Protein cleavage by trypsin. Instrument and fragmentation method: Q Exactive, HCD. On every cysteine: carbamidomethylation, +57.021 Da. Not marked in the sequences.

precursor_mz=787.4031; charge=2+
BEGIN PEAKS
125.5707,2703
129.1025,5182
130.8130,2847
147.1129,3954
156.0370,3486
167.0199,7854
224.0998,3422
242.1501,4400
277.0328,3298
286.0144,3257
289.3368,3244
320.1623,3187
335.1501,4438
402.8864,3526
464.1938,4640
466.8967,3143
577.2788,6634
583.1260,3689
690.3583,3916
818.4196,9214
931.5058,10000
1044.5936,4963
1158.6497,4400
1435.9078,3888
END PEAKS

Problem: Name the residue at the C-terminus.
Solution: Arginine, R.

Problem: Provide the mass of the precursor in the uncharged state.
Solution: That works out to 1572.792 Da: (m/z − 1.00728) × 2.

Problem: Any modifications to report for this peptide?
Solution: No modifications to list.

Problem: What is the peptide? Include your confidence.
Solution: GATGENLLQLLECR
Posterior probability: 99%
Competing matches: none

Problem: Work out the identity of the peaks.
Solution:
242.1501 int(LQ)
335.1501 y2
464.1938 y3
577.2788 y4
690.3583 y5
818.4196 y6
931.5058 y7
1044.5936 y8

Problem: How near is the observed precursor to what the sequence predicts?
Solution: Error in ppm: -0.9 (calculated m/z 787.4038).